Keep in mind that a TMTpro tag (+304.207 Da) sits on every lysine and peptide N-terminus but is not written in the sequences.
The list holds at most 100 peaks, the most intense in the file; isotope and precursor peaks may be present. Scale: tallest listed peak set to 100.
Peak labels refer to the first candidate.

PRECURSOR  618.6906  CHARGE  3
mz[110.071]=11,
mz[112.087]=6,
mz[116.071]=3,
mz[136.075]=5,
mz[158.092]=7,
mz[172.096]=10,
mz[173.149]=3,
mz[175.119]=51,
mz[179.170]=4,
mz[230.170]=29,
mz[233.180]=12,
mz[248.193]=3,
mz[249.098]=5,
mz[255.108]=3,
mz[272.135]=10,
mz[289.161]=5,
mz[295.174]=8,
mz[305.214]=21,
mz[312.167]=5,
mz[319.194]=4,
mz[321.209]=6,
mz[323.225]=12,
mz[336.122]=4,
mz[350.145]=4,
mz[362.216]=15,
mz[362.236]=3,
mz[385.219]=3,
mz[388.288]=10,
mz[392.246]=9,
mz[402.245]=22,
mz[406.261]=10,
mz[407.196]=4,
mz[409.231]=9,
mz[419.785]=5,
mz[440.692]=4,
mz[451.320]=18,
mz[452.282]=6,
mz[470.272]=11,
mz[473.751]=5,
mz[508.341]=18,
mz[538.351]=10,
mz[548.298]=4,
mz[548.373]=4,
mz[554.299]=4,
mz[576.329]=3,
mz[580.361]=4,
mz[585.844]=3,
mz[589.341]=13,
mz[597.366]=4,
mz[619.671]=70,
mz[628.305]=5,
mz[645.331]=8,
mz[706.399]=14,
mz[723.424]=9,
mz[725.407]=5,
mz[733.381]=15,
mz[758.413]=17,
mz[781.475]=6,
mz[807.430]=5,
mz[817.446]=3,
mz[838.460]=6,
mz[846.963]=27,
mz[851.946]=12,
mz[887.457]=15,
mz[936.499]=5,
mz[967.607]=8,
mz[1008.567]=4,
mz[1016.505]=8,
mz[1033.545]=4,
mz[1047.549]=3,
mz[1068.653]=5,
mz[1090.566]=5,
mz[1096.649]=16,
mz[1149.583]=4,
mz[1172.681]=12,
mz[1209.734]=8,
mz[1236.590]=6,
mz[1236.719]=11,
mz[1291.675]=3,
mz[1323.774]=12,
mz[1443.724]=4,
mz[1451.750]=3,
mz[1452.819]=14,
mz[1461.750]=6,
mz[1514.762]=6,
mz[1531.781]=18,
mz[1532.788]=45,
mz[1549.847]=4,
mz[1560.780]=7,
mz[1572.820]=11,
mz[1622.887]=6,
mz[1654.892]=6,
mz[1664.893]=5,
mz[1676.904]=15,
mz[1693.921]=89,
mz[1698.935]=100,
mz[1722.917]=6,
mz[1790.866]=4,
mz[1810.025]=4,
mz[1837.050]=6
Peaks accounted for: 175.119 y1, 402.245 y3, 305.214 whole tag, 758.413 y6, 1096.649 b4, 887.457 y7, 1452.819 b7, 1323.774 b6, 272.135 y2-NH3, 406.261 b1, 967.607 b3, 645.331 y5, 1016.505 y8, 1209.734 b5, 158.092 y1-NH3, 112.087 immonium R-NH3, 628.305 y5-NH3, 419.785 b2^2, 289.161 y2, 1068.653 a4, 385.219 y3-NH3
Matches: {"TKEEINELNR": "99%"}
Modified residues: only the fixed ones
Elemental formula: C67[13C]14H138N18[15N]4O26
Calculated mass: 1853.0504 Da
Matched intensity: 23%
Backbone bonds with an ion: 9 of 9
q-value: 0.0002

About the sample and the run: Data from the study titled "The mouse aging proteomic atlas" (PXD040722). Sample organism: Mus musculus. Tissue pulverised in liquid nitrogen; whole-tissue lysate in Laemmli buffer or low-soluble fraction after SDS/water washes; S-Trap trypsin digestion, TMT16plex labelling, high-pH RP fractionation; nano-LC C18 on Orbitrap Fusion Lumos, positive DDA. Conditions of this sample: strain: C57BL/6J; genotype: wild type; mixed in run: ages 6, 15, 24 and 30 months. Proteolysis: trypsin. Analysis was carried out on Orbitrap Fusion Lumos.